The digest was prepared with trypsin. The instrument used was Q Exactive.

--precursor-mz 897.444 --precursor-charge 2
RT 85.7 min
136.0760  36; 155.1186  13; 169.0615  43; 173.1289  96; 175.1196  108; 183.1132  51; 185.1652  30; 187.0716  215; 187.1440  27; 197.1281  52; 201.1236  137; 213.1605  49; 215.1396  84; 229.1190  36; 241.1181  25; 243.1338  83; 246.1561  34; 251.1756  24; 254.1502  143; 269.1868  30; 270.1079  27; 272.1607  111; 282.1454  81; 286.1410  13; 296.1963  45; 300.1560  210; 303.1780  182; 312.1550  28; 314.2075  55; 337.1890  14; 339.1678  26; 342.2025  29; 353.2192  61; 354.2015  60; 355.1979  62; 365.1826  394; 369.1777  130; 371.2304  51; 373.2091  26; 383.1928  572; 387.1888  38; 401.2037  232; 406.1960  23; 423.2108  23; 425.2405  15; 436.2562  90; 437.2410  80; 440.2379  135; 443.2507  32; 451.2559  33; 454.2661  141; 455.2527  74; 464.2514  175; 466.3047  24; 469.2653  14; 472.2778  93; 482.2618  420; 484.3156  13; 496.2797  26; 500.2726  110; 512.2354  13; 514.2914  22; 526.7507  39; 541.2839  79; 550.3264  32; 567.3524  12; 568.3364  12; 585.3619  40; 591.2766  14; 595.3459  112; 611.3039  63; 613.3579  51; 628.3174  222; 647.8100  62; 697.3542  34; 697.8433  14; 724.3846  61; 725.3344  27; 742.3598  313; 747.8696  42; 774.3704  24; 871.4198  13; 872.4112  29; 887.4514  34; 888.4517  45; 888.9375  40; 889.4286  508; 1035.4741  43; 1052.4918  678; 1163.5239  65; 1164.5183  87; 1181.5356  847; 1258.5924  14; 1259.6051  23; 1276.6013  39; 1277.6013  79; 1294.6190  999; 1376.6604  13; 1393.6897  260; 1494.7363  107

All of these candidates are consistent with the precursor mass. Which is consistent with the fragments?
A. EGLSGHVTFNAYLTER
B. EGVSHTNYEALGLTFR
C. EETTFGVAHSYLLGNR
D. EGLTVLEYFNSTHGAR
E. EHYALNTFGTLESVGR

Choose D, EGLTVLEYFNSTHGAR. Number of matched b and y ions: 7 for A, 5 for B, 1 for C, 23 for D and 2 for E.

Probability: 0.99
Peak labels: 175.1196 is y1, 246.1561 is y2, 303.1780 is y3, 440.2379 is y4, 541.2839 is y5, 628.3174 is y6, 742.3598 is y7, 889.4286 is y8, 1052.4918 is y9, 526.7507 is y9(2+), 1181.5356 is y10, 591.2766 is y10(2+), 1294.6190 is y11, 647.8100 is y11(2+), 1393.6897 is y12, 697.3542 is y12(2+), 1494.7363 is y13, 747.8696 is y13(2+), 187.0716 is b2, 300.1560 is b3, 401.2037 is b4, 500.2726 is b5, 613.3579 is b6, 423.2108 is y4-17, 725.3344 is y7-17, 871.4198 is y8-18, 1035.4741 is y9-17, 1163.5239 is y10-18, 1164.5183 is y10-17, 1276.6013 is y11-18, 1277.6013 is y11-17, 1376.6604 is y12-17, 169.0615 is b2-18, 282.1454 is b3-18, 383.1928 is b4-18, 482.2618 is b5-18, 595.3459 is b6-18, 724.3846 is b7-18, 887.4514 is b8-18, 272.1607 is a3, 373.2091 is a4, 472.2778 is a5, 585.3619 is a6, 888.9375 is precursor-17(2+), 173.1289 is TV-28 internal, 183.1132 is TV-18 internal, 185.1652 is VL-28 internal, 187.1440 is LT-28 internal, 197.1281 is LT-18 internal, 201.1236 is TV internal, 213.1605 is VL internal, 215.1396 is LT internal, 243.1338 is LE internal, 296.1963 is LTV-18 internal, 314.2075 is LTV internal, 342.2025 is VLE internal, 371.2304 is GLTV internal, 406.1960 is LEY internal, 443.2507 is TVLE internal, 136.0760 is imm(Y)